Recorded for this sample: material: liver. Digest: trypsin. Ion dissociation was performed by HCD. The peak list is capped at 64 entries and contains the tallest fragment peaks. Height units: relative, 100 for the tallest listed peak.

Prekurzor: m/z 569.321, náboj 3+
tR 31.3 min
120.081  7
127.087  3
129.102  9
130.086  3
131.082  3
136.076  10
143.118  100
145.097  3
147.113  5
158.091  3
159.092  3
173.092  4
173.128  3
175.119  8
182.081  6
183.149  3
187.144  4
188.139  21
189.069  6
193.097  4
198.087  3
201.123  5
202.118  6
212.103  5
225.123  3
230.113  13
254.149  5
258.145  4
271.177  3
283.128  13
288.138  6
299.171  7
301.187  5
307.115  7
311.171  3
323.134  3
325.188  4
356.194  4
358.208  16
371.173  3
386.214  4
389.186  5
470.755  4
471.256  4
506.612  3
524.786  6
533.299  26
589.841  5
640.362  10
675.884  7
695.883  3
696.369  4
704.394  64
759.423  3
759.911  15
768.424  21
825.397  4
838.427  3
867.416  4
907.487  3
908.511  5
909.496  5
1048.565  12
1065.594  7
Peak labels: 175.119 = y(1) | 386.214 = y(3) | 1065.594 = y(9) | 533.299 = y(9) 2+ | 589.841 = y(10) 2+ | 640.362 = y(11) 2+ | 675.884 = y(12) 2+ | 704.394 = y(13) 2+ | 768.424 = y(14) 2+ | 299.171 = b(2) | 356.194 = b(3) | 158.091 = y(1)-NH3 | 838.427 = y(7)-NH3 | 1048.565 = y(9)-NH3 | 524.786 = y(9)-NH3 2+ | 695.883 = y(13)-NH3 2+ | 759.423 = y(14)-H2O 2+ | 759.911 = y(14)-NH3 2+ | 143.118 = a(1) | 271.177 = a(2) | 145.097 = AT-CO internal | 173.092 = AT internal | 212.103 = PN internal | 230.113 = GAT internal | 325.188 = PIN internal
Leading candidate: (+57.02)-IQGATIPINQARPNR
Confidence: 85%
Runners-up: none of these (15%)
Molecular formula: C72H124N26O22
Monoisotopic mass: 1704.9384 Da
Cleavages seen: 8 of 14
Neutral mass: 1704.941 Da